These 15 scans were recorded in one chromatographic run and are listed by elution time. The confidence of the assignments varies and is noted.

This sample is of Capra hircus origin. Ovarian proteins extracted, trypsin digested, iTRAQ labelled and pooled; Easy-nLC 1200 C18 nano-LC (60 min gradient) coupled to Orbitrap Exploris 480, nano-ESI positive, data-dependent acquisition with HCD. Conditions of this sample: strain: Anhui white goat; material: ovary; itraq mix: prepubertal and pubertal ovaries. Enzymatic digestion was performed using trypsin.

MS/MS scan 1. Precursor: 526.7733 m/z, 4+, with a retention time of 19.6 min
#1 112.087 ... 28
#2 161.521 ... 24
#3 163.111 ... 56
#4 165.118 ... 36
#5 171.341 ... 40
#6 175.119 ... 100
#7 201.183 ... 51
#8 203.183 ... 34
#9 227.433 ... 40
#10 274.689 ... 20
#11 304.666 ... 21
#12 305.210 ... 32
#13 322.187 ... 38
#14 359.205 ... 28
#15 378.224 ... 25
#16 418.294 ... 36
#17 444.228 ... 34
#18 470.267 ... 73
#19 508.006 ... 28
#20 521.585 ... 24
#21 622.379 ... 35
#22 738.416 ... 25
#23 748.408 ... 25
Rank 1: no reliable match

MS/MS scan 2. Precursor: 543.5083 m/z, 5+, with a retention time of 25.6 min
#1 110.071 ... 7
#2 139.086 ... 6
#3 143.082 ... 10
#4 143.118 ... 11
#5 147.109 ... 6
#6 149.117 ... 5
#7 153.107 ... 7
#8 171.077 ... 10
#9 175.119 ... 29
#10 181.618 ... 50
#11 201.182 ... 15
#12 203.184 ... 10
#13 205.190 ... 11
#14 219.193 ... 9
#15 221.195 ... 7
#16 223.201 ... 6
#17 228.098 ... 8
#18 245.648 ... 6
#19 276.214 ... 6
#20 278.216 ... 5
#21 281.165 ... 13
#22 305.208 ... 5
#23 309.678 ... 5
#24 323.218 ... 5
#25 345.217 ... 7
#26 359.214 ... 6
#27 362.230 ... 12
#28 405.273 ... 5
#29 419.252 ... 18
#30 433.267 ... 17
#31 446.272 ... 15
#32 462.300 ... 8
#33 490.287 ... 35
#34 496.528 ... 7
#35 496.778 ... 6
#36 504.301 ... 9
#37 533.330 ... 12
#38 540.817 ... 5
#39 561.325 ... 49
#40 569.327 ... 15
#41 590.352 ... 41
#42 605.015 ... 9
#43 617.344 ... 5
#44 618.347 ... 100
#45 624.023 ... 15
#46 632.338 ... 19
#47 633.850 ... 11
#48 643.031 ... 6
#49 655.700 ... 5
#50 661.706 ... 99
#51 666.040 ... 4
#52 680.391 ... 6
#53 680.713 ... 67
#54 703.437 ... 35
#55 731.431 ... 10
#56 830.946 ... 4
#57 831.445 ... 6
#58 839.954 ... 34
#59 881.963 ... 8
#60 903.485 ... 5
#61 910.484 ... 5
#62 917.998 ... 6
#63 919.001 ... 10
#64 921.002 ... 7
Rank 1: not identified

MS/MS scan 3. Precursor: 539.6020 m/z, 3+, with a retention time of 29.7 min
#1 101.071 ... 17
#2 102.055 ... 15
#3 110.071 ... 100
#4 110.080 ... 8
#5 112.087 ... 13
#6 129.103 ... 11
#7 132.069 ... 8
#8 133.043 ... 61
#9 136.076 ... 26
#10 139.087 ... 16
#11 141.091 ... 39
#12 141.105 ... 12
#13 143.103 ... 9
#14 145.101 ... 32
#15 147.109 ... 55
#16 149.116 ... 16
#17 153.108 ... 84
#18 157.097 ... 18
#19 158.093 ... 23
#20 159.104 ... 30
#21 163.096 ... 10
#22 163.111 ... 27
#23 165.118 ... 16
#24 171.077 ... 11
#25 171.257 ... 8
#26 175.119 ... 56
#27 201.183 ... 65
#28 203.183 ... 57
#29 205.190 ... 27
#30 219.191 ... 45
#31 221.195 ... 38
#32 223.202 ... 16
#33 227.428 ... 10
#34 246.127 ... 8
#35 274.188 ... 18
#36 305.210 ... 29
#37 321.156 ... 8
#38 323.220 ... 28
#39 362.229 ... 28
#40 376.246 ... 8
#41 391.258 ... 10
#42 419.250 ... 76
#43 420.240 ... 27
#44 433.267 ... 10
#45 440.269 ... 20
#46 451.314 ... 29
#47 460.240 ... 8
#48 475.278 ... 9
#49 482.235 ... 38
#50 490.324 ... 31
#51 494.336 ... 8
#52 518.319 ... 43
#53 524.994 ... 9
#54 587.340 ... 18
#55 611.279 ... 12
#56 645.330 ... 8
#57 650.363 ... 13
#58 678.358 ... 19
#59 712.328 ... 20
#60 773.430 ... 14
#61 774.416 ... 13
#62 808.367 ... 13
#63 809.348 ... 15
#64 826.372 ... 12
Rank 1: [+304.2054]-GGVC[+57.0215]LNTEGSYR
How sure: 99%
Marked peaks:
102.055	imm. E
112.087	imm. R-NH3
133.043	imm. C(cam)
136.076	imm. Y
158.093	y1-NH3
175.119	y1
305.210	cleaved tag
321.156	y2-NH3
362.229	b1
391.258	a2
419.250	b2
482.235	y4
490.324	a3
518.319	b3
611.279	y5
650.363	a4
678.358	b4
712.328	y6
773.430	b5-H2O
808.367	y7-H2O
809.348	y7-NH3
826.372	y7

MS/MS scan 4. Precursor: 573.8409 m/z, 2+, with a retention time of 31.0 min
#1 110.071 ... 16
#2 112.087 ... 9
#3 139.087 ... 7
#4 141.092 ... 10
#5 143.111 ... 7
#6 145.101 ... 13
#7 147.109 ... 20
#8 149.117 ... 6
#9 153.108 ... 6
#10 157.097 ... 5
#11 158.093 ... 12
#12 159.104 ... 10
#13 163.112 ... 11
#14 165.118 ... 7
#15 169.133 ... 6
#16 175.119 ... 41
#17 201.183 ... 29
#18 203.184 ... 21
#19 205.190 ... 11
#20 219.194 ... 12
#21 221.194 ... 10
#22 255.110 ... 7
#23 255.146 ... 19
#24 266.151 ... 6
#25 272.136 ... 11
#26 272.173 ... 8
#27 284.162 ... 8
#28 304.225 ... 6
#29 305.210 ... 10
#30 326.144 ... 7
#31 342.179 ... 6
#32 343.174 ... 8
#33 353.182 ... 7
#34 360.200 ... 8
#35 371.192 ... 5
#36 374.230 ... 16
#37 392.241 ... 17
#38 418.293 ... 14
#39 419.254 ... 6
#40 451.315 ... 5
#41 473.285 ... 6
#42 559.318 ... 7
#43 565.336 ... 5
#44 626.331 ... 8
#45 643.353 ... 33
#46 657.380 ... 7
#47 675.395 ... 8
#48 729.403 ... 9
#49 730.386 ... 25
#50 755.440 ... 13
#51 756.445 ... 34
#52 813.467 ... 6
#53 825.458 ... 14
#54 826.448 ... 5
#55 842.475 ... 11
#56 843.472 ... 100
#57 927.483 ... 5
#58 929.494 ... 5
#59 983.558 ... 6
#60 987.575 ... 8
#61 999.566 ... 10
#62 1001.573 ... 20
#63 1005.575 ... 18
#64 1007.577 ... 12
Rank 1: [+304.2054]-SPVSLSPR
How sure: 80%
Competing matches: something else [20%]
Marked peaks:
112.087	imm. R-NH3
158.093	y1-NH3
175.119	y1
255.146	y2-NH3
272.173	y2
305.210	cleaved tag
342.179	y3-NH3
392.241	b1
559.318	y5
565.336	precursor-NH3++
657.380	b4-H2O
675.395	b4
755.440	y7

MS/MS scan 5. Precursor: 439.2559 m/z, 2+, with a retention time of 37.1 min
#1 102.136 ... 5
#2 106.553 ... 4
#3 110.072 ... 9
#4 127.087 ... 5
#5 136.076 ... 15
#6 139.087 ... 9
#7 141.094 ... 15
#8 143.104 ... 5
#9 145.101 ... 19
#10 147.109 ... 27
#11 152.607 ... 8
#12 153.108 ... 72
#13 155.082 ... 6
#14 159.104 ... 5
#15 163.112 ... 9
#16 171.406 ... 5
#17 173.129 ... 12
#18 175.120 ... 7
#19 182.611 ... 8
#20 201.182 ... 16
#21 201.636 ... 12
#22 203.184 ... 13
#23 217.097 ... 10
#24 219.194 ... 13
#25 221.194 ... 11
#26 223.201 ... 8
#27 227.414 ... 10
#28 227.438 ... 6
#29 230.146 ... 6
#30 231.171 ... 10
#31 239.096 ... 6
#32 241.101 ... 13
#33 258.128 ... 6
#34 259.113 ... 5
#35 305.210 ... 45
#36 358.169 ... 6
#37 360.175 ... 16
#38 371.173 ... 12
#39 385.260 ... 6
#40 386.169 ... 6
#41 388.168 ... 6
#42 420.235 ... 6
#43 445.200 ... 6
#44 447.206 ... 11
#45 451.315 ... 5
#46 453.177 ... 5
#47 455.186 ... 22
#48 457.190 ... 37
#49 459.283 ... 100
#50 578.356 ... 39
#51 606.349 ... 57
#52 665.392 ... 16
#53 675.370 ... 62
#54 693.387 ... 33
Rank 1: unidentified

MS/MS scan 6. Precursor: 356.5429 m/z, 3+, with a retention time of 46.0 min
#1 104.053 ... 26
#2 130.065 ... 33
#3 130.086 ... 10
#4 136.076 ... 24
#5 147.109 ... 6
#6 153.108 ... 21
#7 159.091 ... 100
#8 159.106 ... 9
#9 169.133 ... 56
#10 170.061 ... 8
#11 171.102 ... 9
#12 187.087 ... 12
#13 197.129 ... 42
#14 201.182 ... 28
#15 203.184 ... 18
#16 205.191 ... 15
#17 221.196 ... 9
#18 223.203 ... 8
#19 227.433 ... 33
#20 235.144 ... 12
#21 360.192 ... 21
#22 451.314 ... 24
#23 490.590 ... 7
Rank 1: unidentified

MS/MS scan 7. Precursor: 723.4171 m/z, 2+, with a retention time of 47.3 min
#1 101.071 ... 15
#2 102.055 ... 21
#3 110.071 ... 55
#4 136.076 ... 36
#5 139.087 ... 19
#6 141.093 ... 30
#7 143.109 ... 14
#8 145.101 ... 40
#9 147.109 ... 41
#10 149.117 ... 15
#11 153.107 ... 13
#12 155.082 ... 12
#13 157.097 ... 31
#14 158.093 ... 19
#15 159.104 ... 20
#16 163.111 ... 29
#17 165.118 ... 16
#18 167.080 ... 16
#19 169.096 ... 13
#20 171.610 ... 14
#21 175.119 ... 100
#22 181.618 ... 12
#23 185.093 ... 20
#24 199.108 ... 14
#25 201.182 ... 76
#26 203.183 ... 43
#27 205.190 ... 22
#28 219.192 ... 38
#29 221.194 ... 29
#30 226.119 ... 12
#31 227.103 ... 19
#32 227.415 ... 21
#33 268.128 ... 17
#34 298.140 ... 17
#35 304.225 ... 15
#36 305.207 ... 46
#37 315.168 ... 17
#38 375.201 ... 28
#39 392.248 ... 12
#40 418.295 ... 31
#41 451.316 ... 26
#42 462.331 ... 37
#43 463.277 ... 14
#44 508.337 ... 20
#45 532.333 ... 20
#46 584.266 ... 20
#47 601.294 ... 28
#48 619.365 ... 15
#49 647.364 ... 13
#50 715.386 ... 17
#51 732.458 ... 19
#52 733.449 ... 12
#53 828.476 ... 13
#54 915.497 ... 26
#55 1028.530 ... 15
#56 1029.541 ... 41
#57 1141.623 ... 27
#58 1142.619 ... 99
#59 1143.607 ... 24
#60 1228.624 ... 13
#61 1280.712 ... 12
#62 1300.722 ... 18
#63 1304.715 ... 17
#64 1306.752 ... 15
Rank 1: [+304.2054]-LNSLLPEAER
How sure: 80%
Competing matches: something else [20%]
Marked peaks:
102.055	imm. E
158.093	y1-NH3
175.119	y1
375.201	y3
418.295	b1
532.333	b2
584.266	y5-NH3
601.294	y5
619.365	b3
732.458	b4
1028.530	y9

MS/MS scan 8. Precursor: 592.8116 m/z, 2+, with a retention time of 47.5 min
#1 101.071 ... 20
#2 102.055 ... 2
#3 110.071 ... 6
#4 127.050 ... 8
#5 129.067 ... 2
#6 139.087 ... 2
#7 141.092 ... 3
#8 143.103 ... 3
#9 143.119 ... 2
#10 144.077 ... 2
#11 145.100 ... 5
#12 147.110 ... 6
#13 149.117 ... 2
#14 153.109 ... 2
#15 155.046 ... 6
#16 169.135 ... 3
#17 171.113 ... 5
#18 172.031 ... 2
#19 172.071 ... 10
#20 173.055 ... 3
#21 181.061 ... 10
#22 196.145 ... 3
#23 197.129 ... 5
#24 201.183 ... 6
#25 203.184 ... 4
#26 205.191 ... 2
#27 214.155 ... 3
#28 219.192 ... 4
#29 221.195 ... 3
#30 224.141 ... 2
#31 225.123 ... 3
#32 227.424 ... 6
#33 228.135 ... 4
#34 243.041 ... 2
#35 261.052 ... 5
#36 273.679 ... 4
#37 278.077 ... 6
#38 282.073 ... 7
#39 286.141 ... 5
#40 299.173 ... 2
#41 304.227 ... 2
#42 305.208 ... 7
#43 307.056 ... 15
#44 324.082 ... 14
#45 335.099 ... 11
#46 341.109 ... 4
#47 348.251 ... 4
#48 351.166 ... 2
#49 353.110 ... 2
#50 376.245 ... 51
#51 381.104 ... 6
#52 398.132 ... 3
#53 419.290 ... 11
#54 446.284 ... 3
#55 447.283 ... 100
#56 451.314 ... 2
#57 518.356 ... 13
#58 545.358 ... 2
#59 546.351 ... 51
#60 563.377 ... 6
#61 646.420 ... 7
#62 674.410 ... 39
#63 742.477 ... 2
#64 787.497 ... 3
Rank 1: not identified

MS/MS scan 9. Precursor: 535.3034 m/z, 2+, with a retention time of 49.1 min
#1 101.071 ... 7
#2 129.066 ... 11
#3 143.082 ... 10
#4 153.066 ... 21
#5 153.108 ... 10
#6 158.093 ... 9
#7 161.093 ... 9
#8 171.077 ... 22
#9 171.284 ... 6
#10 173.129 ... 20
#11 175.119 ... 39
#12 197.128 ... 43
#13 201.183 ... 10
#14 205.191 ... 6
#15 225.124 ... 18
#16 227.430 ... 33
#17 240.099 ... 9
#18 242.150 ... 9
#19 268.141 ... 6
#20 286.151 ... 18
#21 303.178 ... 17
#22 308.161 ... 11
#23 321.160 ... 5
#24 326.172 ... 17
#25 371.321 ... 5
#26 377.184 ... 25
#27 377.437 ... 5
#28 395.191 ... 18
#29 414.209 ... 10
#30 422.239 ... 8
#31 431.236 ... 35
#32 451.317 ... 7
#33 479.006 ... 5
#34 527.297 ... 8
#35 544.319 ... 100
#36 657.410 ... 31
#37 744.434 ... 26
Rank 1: none found

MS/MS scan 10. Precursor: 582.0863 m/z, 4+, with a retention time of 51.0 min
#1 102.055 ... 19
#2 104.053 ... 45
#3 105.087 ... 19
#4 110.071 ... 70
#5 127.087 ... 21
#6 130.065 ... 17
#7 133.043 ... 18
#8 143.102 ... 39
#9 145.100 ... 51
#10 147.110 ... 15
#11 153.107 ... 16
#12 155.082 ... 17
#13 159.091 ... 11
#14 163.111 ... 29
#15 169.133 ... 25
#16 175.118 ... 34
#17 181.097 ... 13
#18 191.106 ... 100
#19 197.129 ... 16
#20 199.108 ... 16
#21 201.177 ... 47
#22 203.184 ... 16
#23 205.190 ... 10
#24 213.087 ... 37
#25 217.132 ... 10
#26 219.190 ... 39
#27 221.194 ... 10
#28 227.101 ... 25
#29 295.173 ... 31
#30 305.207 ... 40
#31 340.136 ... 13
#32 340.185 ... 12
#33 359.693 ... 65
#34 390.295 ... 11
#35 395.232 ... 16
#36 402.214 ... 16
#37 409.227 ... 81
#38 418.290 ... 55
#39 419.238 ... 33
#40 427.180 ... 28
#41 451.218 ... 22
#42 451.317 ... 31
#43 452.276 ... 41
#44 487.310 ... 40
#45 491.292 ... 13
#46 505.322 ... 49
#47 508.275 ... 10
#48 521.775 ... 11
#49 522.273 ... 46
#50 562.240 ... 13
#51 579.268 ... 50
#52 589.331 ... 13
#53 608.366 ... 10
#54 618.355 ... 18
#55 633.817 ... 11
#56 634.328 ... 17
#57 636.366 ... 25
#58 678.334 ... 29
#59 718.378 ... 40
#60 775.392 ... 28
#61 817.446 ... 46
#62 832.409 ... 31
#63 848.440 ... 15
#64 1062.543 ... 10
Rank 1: unassigned

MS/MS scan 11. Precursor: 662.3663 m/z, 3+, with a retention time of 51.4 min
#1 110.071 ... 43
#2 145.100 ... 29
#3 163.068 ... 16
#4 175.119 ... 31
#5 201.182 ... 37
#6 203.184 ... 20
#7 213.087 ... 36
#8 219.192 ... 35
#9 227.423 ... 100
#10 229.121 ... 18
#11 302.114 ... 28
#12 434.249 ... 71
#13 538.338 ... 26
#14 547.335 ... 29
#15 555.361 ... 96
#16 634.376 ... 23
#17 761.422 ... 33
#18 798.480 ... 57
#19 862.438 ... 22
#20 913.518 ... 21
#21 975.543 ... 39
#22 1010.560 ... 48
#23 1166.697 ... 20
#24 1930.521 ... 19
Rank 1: [+304.2054]-ELDVVDPDGSVPLGLR
How sure: 99%
Marked peaks:
175.119	y1
213.087	int(DP)
434.249	b1
538.338	y5-NH3
547.335	b2
555.361	y5
634.376	a3
761.422	b4
798.480	y8
913.518	y9
975.543	b6
1010.560	y10

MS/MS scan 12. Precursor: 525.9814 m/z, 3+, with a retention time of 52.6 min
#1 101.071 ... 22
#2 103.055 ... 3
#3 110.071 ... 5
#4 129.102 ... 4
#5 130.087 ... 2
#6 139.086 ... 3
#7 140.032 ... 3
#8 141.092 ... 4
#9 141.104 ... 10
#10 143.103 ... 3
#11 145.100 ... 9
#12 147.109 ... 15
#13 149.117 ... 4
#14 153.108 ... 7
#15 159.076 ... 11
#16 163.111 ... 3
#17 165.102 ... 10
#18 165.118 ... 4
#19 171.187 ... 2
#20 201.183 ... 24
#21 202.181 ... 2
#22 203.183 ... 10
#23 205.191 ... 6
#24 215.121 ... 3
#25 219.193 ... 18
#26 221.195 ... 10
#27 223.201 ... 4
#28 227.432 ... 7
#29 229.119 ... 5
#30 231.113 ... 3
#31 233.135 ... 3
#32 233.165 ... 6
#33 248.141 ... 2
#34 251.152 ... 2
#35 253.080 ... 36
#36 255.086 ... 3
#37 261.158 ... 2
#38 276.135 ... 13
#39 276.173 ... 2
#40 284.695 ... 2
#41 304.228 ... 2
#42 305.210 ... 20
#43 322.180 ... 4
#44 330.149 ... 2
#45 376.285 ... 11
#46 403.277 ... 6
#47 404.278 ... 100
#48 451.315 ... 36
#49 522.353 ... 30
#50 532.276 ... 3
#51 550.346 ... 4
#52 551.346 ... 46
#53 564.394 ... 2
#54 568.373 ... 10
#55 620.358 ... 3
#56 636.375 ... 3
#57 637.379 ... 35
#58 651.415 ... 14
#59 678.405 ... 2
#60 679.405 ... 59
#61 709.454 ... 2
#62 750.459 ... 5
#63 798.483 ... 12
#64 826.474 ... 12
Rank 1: [+304.2054]-VFQFLDAK[+304.2054]
How sure: 98%
Marked peaks:
101.071	imm. Q
229.119	int(LD)
233.165	int(FL-CO)
261.158	int(FL)
276.135	int(FQ)
305.210	cleaved tag
376.285	a1
404.278	b1
451.315	y1
522.353	y2
551.346	b2
620.358	y3-NH3
637.379	y3
651.415	a3
679.405	b3
750.459	y4
826.474	b4

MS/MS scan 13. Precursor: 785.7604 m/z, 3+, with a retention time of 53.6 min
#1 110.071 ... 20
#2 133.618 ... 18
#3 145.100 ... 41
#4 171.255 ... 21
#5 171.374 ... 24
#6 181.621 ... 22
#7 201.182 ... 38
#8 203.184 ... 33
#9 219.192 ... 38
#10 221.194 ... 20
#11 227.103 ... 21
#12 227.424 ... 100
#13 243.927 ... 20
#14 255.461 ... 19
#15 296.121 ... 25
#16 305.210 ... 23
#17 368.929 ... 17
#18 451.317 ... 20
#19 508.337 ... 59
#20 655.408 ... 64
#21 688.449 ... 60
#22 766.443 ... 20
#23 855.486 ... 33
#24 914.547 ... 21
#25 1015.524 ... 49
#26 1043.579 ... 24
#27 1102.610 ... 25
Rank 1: unknown

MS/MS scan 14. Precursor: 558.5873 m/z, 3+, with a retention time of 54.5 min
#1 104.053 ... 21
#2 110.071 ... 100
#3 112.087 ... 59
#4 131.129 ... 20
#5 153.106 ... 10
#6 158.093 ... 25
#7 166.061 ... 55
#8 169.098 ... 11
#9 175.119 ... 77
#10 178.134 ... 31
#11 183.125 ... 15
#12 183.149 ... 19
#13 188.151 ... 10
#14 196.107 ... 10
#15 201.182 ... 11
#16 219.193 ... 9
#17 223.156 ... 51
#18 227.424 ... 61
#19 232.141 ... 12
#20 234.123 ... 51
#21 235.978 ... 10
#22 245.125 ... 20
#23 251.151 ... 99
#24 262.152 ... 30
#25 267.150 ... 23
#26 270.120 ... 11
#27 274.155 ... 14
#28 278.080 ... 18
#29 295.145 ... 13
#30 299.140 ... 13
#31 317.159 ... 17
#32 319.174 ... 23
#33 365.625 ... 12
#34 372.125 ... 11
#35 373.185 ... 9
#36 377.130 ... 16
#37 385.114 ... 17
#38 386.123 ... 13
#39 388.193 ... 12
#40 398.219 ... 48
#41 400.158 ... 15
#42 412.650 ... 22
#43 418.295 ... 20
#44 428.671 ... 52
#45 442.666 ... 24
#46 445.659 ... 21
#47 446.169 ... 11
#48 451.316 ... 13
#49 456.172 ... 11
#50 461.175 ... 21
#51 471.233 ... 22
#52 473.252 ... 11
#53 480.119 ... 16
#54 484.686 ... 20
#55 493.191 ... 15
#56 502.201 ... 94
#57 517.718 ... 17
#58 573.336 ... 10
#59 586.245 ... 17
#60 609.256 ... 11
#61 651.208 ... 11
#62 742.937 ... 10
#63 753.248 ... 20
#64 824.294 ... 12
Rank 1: none found

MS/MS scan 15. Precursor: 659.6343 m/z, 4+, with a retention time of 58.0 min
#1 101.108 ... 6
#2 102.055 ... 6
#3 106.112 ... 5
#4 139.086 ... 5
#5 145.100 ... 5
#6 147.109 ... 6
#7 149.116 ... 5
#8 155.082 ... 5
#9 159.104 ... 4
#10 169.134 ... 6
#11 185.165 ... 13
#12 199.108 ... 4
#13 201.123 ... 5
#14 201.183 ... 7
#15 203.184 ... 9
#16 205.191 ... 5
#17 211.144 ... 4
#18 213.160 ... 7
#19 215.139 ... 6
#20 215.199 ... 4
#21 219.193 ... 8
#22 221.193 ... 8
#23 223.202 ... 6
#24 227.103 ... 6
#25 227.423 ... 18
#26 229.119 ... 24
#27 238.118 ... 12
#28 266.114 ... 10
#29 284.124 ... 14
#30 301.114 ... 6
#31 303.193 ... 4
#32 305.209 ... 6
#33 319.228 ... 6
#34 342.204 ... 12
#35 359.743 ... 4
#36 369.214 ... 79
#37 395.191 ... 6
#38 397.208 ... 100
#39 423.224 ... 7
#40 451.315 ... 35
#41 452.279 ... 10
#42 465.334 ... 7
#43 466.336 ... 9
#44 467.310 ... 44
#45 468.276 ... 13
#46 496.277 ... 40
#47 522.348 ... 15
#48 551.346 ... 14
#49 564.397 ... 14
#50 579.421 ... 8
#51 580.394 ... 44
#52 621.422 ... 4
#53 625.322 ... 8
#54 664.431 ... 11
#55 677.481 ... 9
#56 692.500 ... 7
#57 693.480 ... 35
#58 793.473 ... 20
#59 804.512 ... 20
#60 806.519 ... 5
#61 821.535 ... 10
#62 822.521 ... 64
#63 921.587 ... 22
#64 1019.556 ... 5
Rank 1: [+304.2054]-FVLEPELTLANDITGPVAK[+304.2054]
How sure: 90%
Marked peaks:
102.055	imm. E
305.209	cleaved tag
359.743	y4++
451.315	y1
452.279	b1
522.348	y2
551.346	b2
621.422	y3
664.431	b3
793.473	b4